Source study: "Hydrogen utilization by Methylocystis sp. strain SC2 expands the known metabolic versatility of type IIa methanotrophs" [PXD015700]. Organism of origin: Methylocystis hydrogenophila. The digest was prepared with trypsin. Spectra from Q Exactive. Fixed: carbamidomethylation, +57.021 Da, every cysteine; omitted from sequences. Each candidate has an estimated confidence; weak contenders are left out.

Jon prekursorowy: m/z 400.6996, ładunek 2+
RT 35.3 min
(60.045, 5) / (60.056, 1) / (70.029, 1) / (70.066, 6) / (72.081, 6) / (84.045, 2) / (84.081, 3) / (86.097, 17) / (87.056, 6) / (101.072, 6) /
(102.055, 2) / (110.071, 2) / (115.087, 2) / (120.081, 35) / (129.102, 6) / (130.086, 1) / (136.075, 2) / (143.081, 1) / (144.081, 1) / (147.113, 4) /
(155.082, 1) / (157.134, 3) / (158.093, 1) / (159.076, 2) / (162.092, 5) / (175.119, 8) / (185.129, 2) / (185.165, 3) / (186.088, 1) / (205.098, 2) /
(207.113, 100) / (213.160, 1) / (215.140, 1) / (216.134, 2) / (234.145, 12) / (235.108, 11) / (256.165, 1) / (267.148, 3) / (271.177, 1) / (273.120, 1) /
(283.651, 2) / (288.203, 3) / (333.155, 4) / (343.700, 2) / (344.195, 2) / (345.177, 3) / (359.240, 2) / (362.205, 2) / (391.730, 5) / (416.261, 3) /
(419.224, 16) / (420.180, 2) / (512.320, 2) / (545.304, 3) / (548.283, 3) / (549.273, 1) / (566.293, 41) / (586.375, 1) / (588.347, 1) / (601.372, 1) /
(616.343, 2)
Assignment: SFFGQSK (99%)
Theoretical neutral mass: 799.3865 Da | Error: -2.3 ppm | Observed mass: 799.385 Da
Fragment matches:
* 60.045 = a1
* 84.045 = immonium Q-NH3
* 84.081 = immonium K-NH3
* 101.072 = immonium Q
* 120.081 = immonium F
* 129.102 = y1-H2O
* 130.086 = y1-NH3
* 147.113 = y1
* 158.093 = GQ-CO internal
* 186.088 = GQ internal
* 205.098 = FG internal
* 207.113 = a2
* 216.134 = y2-H2O
* 234.145 = y2
* 235.108 = b2
* 273.120 = GQS internal
* 283.651 = y5 2+
* 333.155 = FGQ internal
* 344.195 = y3-H2O
* 345.177 = y3-NH3
* 362.205 = y3
* 419.224 = y4
* 548.283 = y5-H2O
* 549.273 = y5-NH3
* 566.293 = y5